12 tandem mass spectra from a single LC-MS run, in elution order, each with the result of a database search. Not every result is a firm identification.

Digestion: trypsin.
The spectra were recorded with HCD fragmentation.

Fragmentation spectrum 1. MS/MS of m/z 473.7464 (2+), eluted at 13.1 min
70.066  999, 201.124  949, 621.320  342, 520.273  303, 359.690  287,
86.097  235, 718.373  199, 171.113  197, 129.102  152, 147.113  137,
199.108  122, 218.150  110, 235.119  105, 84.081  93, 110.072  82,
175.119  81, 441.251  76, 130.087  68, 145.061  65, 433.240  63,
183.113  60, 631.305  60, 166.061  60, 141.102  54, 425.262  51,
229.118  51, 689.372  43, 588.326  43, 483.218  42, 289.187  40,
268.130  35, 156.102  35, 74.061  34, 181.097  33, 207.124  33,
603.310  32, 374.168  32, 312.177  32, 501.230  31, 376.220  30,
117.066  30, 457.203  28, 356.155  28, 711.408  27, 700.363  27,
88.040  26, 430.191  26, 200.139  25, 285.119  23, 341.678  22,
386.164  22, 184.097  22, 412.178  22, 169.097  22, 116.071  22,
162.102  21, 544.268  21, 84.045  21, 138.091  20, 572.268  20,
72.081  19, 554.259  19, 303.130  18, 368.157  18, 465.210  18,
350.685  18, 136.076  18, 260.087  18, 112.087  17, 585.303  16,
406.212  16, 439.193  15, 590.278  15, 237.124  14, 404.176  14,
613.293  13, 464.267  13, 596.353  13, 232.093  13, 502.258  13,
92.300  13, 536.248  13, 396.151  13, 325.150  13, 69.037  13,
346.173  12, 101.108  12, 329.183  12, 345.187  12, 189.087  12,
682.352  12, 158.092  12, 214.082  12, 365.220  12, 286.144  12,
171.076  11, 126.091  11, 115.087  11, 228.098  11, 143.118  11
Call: DLPTSGSAAK
ID confidence: 99%
Elemental formula: C39H67N11O16
Backbone bonds with an ion: 8 of 9
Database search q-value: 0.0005
Ion assignments:
- immonium P, 70.07
- a2, 201.12
- y7, 621.32
- y6, 520.27
- y8++, 359.69
- immonium L/I, 86.10
- y8, 718.37
- internal PT-CO, 171.11
- y1-H2O, 129.10
- y1, 147.11
- internal PT, 199.11
- y2, 218.15
- immonium K-NH3, 84.08
- y1-NH3, 130.09
- internal SG, 145.06
- y5, 433.24
- b2, 229.12
- y3, 289.19
- immonium T, 74.06
- internal PT-H2O, 181.10
- y7-H2O, 603.31
- internal PTSGSA, 501.23
- y4, 376.22
- internal SG-CO, 117.07
- y8-H2O, 700.36
- a1, 88.04
- internal PTSGS, 430.19
- y2-H2O, 200.14
- internal SGSA, 303.13
- y8-H2O++, 350.69
- internal SGS, 232.09
- y6-H2O, 502.26
- immonium K, 101.11
- internal TS, 189.09
- internal SGS-H2O, 214.08
- internal TS-H2O, 171.08

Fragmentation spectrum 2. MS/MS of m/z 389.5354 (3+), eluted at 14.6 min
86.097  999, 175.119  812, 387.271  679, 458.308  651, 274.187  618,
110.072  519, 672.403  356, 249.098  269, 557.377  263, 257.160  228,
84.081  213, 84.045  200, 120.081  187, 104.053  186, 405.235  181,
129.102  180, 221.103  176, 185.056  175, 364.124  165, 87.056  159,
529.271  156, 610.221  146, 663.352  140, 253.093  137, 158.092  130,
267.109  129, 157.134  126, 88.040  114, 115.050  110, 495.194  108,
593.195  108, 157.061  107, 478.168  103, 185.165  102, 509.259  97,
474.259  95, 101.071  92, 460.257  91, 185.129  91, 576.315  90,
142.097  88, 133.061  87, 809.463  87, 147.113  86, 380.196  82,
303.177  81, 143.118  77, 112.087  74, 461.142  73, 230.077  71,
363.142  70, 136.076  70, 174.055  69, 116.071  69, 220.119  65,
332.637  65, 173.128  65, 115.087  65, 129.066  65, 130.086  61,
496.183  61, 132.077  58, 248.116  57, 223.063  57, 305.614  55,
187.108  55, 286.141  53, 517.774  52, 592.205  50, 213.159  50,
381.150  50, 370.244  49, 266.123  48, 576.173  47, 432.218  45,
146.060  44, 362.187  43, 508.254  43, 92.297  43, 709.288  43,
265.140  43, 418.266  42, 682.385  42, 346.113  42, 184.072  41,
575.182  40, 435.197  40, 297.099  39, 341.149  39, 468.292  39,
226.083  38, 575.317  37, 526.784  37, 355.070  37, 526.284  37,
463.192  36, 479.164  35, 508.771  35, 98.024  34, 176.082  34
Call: unknown

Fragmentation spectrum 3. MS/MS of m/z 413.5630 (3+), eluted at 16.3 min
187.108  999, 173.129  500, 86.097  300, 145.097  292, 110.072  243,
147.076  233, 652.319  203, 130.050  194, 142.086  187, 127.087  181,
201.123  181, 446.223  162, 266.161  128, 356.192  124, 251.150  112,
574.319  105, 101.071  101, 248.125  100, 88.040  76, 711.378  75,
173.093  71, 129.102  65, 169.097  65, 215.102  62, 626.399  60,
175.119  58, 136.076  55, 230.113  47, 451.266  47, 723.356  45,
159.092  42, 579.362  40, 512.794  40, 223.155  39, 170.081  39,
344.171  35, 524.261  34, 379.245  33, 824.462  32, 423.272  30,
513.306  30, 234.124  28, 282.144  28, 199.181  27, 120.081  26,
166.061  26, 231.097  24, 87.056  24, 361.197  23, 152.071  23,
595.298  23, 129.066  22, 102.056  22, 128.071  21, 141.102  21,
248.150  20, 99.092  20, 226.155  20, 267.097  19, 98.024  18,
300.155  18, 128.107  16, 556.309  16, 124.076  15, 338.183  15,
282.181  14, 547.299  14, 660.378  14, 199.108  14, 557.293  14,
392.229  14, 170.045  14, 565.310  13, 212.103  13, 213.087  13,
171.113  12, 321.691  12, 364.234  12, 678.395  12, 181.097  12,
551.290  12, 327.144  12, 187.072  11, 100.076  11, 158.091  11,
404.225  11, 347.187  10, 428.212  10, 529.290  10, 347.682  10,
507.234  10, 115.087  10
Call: unassigned
Some peaks fit a peptide that may have been co-isolated: TAGAYWR (2+), giving b2 173.09, y1 175.12, b3 230.11, y2 361.20, y3 524.26, y4 595.30, y5 652.32, y6 723.36

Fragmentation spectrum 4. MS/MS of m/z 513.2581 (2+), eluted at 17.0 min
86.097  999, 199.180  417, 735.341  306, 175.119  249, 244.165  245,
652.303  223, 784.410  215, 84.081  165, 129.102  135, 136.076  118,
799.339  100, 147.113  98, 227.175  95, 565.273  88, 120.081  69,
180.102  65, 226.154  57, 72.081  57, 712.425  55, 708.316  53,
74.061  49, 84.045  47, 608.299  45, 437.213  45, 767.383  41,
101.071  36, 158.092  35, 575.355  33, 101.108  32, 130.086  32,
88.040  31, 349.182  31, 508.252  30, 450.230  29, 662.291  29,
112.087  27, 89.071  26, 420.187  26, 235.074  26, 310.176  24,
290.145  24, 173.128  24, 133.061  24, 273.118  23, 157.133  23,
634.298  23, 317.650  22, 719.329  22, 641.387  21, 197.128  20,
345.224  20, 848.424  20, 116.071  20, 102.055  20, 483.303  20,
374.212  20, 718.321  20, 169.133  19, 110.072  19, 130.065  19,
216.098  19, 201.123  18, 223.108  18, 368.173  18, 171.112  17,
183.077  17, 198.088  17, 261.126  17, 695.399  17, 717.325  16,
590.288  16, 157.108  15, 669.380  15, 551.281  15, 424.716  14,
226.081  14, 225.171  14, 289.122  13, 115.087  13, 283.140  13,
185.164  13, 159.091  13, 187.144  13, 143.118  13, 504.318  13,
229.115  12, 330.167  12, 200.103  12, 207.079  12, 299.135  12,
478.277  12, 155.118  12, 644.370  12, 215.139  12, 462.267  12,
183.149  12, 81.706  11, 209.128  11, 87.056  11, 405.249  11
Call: LIM[Oxidation]SGAFDR
ID confidence: 99%
Elemental formula: C44H72N12O14S
Backbone bonds with an ion: 7 of 8
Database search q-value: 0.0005
Ion assignments:
- immonium L/I, 86.10
- a2, 199.18
- y7-CH4SO, 735.34
- y1, 175.12
- y6, 652.30
- y7, 799.34
- b2, 227.18
- y5, 565.27
- immonium F, 120.08
- y3, 437.21
- y1-NH3, 158.09
- immonium D, 88.04
- y4, 508.25
- immonium R-NH3, 112.09
- y3-NH3, 420.19
- internal M[Oxidation]S, 235.07
- y2, 290.15
- y2-NH3, 273.12
- y6-H2O, 634.30
- y6-H2O++, 317.65
- y8-CH4SO, 848.42
- b3, 374.21
- internal SGA, 216.10
- internal SGA-H2O, 198.09
- internal IM[Oxidation], 261.13
- y1-H2O, 157.11
- y5++, 283.14
- internal M[Oxidation]S-CO, 207.08

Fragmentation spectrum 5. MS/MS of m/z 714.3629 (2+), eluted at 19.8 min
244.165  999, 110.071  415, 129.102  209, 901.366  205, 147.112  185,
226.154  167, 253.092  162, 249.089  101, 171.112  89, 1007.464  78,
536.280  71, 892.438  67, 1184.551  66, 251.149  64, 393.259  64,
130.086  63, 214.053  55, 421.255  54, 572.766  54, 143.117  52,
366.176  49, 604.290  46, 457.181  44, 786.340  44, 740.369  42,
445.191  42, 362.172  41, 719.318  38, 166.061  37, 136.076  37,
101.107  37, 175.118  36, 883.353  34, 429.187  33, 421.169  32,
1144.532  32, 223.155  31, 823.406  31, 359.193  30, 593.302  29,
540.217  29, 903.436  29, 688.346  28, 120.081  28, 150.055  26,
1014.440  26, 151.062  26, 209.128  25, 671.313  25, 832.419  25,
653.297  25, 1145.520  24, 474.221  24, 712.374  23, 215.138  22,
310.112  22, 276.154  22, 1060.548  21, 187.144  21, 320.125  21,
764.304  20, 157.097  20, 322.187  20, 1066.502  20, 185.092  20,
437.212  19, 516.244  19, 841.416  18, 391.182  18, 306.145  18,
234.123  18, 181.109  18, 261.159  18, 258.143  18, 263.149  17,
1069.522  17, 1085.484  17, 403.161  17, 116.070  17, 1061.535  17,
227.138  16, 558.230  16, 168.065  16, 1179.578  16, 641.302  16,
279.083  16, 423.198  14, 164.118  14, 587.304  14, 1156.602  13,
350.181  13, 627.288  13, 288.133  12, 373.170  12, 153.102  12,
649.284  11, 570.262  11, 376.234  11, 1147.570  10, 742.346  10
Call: VAIHDGFTLDDPK
ID confidence: 99%
Elemental formula: C64H98N16O21
Backbone bonds with an ion: 11 of 12
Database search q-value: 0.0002
Ion assignments:
- y2, 244.17
- immonium H, 110.07
- y1-H2O, 129.10
- y1, 147.11
- y2-H2O, 226.15
- internal HD, 253.09
- b2, 171.11
- y9, 1007.46
- b5, 536.28
- y8, 892.44
- b11, 1184.55
- internal IH, 251.15
- a4, 393.26
- y1-NH3, 130.09
- b4, 421.26
- y10++, 572.77
- a2, 143.12
- internal IHD, 366.18
- internal HDGF, 457.18
- b7, 740.37
- internal TLDD, 445.19
- immonium K, 101.11
- internal DGFT, 421.17
- y10, 1144.53
- internal IH-CO, 223.16
- b8-H2O, 823.41
- y3, 359.19
- b6, 593.30
- y6, 688.35
- immonium F, 120.08
- y6-NH3, 671.31
- y4, 474.22
- a7, 712.37
- internal TL, 215.14
- internal HDG, 310.11
- internal TL-CO, 187.14
- internal DGF, 320.13
- internal AIH, 322.19
- internal AIHD, 437.21
- b8, 841.42
- internal GFT, 306.15
- b10, 1069.52
- y2-NH3, 227.14
- b12++, 641.30
- internal IHDG, 423.20
- y5, 587.30
- internal GFT-H2O, 288.13
- b2-H2O, 153.10

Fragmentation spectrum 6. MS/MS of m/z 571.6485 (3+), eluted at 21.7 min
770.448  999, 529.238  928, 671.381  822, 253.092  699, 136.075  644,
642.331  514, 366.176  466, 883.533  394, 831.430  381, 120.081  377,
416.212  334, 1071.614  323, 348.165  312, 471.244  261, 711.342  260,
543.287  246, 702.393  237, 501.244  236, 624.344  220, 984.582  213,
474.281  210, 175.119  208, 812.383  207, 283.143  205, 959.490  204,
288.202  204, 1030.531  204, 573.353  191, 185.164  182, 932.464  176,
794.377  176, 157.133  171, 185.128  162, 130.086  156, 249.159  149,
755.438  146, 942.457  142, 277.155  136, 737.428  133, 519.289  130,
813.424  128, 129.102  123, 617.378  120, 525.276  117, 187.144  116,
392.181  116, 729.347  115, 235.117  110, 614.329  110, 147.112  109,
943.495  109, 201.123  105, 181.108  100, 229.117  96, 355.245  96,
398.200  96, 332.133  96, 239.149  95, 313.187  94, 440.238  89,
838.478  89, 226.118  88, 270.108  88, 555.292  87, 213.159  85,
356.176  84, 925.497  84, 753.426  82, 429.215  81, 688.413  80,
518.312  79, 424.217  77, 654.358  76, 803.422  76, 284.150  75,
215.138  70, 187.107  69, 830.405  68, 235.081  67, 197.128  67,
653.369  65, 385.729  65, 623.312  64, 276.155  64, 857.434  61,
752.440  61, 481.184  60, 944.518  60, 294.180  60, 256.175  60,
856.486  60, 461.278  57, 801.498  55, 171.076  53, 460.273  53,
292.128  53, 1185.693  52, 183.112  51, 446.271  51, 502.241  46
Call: HDLYLSTLVVRPGDK
ID confidence: 99%
Elemental formula: C77H125N21O23
Backbone bonds with an ion: 10 of 14
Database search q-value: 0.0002
Ion assignments:
- y7, 770.45
- b4, 529.24
- y6, 671.38
- b2, 253.09
- immonium Y, 136.08
- b3, 366.18
- y8, 883.53
- y4, 416.21
- y10, 1071.61
- b3-H2O, 348.17
- b6-H2O, 711.34
- a4, 501.24
- y9, 984.58
- b7-H2O, 812.38
- internal LV-CO, 185.16
- y1-NH3, 130.09
- internal LY-CO, 249.16
- internal LY, 277.16
- y1-H2O, 129.10
- internal TL-CO, 187.14
- internal DLY, 392.18
- b6, 729.35
- y1, 147.11
- b8, 943.50
- internal LS, 201.12
- internal DL, 229.12
- internal VVR, 355.25
- y4-H2O, 398.20
- internal PGD, 270.11
- y5-NH3, 555.29
- internal LV, 213.16
- b6-H2O++, 356.18
- y7-NH3, 753.43
- y6-NH3, 654.36
- internal TL, 215.14
- b7, 830.41
- b2-H2O, 235.08
- internal TL-H2O, 197.13
- y6-H2O, 653.37
- y7++, 385.73
- y7-H2O, 752.44
- internal VR, 256.18
- internal LS-H2O, 183.11

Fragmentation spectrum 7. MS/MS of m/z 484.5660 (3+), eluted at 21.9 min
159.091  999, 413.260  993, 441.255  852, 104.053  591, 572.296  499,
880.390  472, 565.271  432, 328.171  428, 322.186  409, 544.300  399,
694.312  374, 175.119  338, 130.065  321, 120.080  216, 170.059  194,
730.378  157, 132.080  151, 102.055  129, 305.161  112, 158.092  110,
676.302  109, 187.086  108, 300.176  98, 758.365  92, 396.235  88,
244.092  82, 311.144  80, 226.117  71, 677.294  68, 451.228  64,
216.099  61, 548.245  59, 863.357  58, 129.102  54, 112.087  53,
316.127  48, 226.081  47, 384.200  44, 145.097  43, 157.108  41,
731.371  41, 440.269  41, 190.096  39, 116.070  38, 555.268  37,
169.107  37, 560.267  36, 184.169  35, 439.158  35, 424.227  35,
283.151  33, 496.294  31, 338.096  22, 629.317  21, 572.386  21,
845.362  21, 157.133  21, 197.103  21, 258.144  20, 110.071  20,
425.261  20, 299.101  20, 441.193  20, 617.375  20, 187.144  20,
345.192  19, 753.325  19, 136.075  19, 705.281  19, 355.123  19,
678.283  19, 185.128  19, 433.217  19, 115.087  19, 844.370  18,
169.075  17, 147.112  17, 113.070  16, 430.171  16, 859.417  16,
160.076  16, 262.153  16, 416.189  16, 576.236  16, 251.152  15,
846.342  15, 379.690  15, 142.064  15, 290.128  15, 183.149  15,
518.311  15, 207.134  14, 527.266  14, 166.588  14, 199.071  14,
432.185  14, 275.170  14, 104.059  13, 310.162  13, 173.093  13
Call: RGNIMWENEFR
ID confidence: 99%
Elemental formula: C63H94N20O18S
Backbone bonds with an ion: 8 of 10
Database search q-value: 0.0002
Ion assignments:
- immonium W, 159.09
- a4, 413.26
- b4, 441.26
- immonium M, 104.05
- b5, 572.30
- y6, 880.39
- y4, 565.27
- b3, 328.17
- y2, 322.19
- a5, 544.30
- y5, 694.31
- y1, 175.12
- immonium F, 120.08
- immonium E, 102.06
- y2-NH3, 305.16
- y1-NH3, 158.09
- y5-H2O, 676.30
- a3, 300.18
- internal EN, 244.09
- b3-NH3, 311.14
- y3++, 226.12
- y3, 451.23
- internal EN-CO, 216.10
- y4-NH3, 548.25
- y6-NH3, 863.36
- immonium R-NH3, 112.09
- internal WE, 316.13
- internal EN-H2O, 226.08
- y1-H2O, 157.11
- b5-NH3, 555.27
- b4-NH3, 424.23
- b2-NH3, 197.10
- y3-H2O, 433.22
- internal WEN, 430.17
- b6++, 379.69
- y6-NH3++, 432.19
- b3-H2O, 310.16

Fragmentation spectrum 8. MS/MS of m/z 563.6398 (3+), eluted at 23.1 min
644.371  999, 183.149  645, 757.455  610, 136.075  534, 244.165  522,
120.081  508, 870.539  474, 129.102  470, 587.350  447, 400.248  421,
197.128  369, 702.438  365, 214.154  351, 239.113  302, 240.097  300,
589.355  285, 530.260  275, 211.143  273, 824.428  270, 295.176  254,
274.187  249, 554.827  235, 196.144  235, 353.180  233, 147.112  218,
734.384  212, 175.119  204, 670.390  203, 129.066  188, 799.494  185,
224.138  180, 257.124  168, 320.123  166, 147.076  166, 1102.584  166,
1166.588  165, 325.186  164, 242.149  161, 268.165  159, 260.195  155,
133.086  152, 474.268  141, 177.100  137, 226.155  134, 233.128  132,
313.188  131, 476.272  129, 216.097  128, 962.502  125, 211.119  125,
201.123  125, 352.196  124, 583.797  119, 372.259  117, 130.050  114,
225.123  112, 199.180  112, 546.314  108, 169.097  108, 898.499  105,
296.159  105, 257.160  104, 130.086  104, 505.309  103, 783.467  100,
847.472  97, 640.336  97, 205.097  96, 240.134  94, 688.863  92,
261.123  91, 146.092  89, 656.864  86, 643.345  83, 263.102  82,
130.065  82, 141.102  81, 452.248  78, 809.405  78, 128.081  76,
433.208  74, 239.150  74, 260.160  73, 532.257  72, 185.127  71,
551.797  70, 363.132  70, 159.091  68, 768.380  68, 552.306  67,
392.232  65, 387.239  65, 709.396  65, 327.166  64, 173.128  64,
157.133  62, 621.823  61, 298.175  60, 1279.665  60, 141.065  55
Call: QLAPLGFDLM[Oxidation]SQKPK
ID confidence: 99%
Elemental formula: C76H125N19O22S
Backbone bonds with an ion: 11 of 14
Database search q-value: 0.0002
Ion assignments:
- y2, 244.17
- immonium F, 120.08
- y1-H2O, 129.10
- y5, 587.35
- a2, 214.15
- internal PLGFD, 530.26
- b8-H2O, 824.43
- b3-H2O, 295.18
- y1, 147.11
- y6, 734.38
- y6-CH4SO, 670.39
- b2-H2O, 224.14
- internal GFD, 320.12
- y10-CH4SO, 1102.58
- y10, 1166.59
- b2, 242.15
- internal PLG, 268.17
- y2-H2O, 226.16
- b3, 313.19
- y8, 962.50
- y10++, 583.80
- y3, 372.26
- b2-NH3, 225.12
- y8-CH4SO, 898.50
- b3-NH3, 296.16
- y1-NH3, 130.09
- b5-H2O, 505.31
- y7-CH4SO, 783.47
- y7, 847.47
- y11++, 640.34
- y12++, 688.86
- y12-CH4SO++, 656.86
- internal PLGFDL, 643.35
- internal LGFD, 433.21
- y10-CH4SO++, 551.80
- internal M[Oxidation]SQ, 363.13
- b4-H2O, 392.23
- b7-H2O, 709.40
- y11, 1279.67
Likely co-fragmented peptide: QQIIGLAEVR (2+), giving y1 175.12, b2 257.12, y2 274.19, y4 474.27, y6 644.37, y7 757.46, y8 870.54

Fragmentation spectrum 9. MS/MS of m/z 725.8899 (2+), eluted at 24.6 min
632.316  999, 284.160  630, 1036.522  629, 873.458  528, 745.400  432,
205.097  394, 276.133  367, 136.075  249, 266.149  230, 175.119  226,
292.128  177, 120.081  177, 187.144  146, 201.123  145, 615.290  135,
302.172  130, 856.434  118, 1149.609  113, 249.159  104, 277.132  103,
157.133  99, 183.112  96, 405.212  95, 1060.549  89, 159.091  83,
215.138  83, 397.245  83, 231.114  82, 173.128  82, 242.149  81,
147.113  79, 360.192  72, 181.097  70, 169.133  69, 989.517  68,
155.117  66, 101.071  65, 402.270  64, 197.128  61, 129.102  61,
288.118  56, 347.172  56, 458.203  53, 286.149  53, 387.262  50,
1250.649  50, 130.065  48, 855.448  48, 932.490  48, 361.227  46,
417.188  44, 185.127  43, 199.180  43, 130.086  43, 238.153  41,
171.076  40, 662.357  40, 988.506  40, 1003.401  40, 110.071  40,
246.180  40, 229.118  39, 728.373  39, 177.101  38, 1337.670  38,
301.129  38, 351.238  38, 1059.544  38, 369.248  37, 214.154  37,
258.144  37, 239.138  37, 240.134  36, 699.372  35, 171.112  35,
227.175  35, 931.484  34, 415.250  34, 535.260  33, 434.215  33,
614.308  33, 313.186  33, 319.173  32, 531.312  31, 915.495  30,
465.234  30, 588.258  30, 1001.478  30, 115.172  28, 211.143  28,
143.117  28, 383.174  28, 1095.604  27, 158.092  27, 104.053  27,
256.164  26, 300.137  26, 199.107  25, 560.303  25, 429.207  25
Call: LSTLYQLPTMQR
ID confidence: 99%
Elemental formula: C64H107N17O19S
Backbone bonds with an ion: 10 of 11
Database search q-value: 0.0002
Ion assignments:
- y5, 632.32
- b3-H2O, 284.16
- y8, 1036.52
- y7, 873.46
- y6, 745.40
- immonium Y, 136.08
- y1, 175.12
- internal YQ, 292.13
- internal TL-CO, 187.14
- b2, 201.12
- y5-NH3, 615.29
- b3, 302.17
- y7-NH3, 856.43
- y9, 1149.61
- b2-H2O, 183.11
- internal LYQ, 405.21
- internal TL, 215.14
- b4-H2O, 397.25
- a2, 173.13
- internal QL, 242.15
- internal PT-H2O, 181.10
- immonium Q, 101.07
- internal TL-H2O, 197.13
- internal PTMQ, 458.20
- y2-NH3, 286.15
- a4, 387.26
- y10, 1250.65
- y7-H2O, 855.45
- y3-NH3, 417.19
- y6-NH3, 728.37
- y11, 1337.67
- internal QL-CO, 214.15
- internal PT-CO, 171.11
- b4, 415.25
- y4, 535.26
- y3, 434.22
- y5-H2O, 614.31
- internal STLY, 465.23
- internal LP, 211.14
- y1-NH3, 158.09
- immonium M, 104.05
- internal PT, 199.11
- b5-H2O, 560.30

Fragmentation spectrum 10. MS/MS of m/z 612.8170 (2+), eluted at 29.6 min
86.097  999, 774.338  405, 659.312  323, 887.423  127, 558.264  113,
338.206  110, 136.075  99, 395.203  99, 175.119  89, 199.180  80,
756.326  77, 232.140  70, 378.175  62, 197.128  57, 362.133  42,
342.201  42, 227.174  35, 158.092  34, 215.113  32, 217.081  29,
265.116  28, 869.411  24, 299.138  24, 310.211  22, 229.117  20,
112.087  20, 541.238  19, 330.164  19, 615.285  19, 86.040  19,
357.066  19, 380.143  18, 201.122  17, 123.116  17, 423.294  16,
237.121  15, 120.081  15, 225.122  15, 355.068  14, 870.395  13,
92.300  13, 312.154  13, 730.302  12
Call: [Gln->pyro-Glu]-QILLDTYYGR
ID confidence: 99%
Elemental formula: C57H85N13O17
Backbone bonds with an ion: 8 of 9
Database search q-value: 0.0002
Ion assignments:
- immonium L/I, 86.10
- y6, 774.34
- y5, 659.31
- y7, 887.42
- y4, 558.26
- b3, 338.21
- immonium Y, 136.08
- y3, 395.20
- y1, 175.12
- internal IL-CO, 199.18
- y6-H2O, 756.33
- y2, 232.14
- y3-NH3, 378.18
- a2, 197.13
- internal DTY-H2O, 362.13
- internal LLD, 342.20
- internal IL, 227.17
- y1-NH3, 158.09
- y2-NH3, 215.11
- internal DT, 217.08
- internal TY, 265.12
- y7-H2O, 869.41
- a3, 310.21
- internal LD, 229.12
- immonium R-NH3, 112.09
- y4-NH3, 541.24
- y5++, 330.16
- internal DTY, 380.14
- internal LD-CO, 201.12
- internal TY-CO, 237.12
- b2, 225.12
- y7-NH3, 870.40

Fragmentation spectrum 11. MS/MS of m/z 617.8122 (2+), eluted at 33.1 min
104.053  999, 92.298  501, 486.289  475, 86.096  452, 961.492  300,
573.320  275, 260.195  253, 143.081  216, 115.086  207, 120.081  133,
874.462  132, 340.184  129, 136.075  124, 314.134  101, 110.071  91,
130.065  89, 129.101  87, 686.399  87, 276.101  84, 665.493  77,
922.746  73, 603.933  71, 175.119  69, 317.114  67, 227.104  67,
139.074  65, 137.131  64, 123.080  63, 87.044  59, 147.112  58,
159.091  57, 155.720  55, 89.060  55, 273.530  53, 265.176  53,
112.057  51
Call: AAMSGMLSPELK
ID confidence: 99%
Elemental formula: C52H91N13O17S2
Backbone bonds with an ion: 8 of 11
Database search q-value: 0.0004
Ion assignments:
- immonium M, 104.05
- y4, 486.29
- immonium L/I, 86.10
- y9, 961.49
- y5, 573.32
- y2, 260.20
- b2, 143.08
- a2, 115.09
- y8, 874.46
- internal PEL, 340.18
- internal SPE, 314.13
- y1-H2O, 129.10
- y6, 686.40
- internal MSG, 276.10
- y1, 147.11

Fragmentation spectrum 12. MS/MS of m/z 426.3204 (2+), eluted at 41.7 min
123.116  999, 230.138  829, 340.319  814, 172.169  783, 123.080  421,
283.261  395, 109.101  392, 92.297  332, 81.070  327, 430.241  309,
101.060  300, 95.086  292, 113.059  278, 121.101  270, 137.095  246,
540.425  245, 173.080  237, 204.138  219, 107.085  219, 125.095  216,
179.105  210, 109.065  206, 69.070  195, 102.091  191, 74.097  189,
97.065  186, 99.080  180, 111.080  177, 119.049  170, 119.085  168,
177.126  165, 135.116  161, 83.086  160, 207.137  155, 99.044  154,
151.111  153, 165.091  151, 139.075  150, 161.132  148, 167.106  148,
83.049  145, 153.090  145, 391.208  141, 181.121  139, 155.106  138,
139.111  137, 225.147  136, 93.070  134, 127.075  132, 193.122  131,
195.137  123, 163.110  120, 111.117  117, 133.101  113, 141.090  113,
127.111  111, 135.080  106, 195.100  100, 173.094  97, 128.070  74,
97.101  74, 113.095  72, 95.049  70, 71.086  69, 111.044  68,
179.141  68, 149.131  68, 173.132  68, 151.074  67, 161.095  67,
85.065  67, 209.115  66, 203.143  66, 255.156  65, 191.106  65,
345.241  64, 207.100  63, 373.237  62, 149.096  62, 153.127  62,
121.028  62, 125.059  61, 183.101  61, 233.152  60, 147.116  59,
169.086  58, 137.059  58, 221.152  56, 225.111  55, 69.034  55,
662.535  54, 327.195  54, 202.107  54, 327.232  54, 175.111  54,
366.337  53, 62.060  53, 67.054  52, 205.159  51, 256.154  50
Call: not identified